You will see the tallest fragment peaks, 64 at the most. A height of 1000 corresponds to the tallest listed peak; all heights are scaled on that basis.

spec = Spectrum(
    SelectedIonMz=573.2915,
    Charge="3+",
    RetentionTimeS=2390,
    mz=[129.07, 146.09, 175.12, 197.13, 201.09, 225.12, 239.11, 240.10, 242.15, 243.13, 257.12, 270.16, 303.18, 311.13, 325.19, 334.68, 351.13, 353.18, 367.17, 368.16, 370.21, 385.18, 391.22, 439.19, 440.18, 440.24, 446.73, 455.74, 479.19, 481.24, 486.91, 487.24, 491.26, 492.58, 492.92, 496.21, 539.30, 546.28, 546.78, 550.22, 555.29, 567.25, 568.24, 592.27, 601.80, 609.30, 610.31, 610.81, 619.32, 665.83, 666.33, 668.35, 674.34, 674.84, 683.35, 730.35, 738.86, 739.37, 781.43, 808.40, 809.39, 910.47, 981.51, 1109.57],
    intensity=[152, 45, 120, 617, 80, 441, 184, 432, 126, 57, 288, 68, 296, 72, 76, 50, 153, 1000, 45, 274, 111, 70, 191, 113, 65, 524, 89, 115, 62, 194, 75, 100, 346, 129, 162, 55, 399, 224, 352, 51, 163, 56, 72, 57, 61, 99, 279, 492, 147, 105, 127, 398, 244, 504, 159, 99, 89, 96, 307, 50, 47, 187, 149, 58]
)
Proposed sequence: (-17.03)-QLQQQQAELEVHQR
Match probability: 0.99
Modifications: cyclisation to pyroglutamate on the N-terminus
Molecular formula: C72H116N24O25
Monoisotopic mass: 1716.8543 Da
Precursor mass error: -1.0 ppm
Matched intensity: 77%
Bond coverage: 12 of 13
From protein: Aryl hydrocarbon receptor nuclear translocator 2 (ARNT2, Q9HBZ2)
Taxon: Homo sapiens
Labelled peaks: y1 at 175.12 | a2 at 197.13 | internal AE at 201.09 | b2 at 225.12 | internal LQ at 242.15 | internal EL at 243.13 | internal QQ at 257.12 | y4^2 at 270.16 | y2 at 303.18 | a3 at 325.19 | y5^2 at 334.68 | b3 at 353.18 | internal LQQ at 370.21 | internal QQQ at 385.18 | y6^2 at 391.22 | y3 at 440.24 | y7-18^2 at 446.73 | y7^2 at 455.74 | b4 at 481.24 | y8^2 at 491.26 | y4 at 539.30 | y9-18^2 at 546.28 | y9-17^2 at 546.78 | y9^2 at 555.29 | b5-17 at 592.27 | b5 at 609.30 | y10-18^2 at 610.31 | y10-17^2 at 610.81 | y10^2 at 619.32 | y5 at 668.35 | y11-18^2 at 674.34 | y11-17^2 at 674.84 | y11^2 at 683.35 | y12-17^2 at 738.86 | y12-17^2 M+1 at 739.37 | y6 at 781.43 | b7 at 808.40 | y7 at 910.47 | y8 at 981.51 | y9 at 1109.57

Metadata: Sampled organism(s): Homo sapiens. Proteins were proteolysed with trypsin. Fragmented using HCD.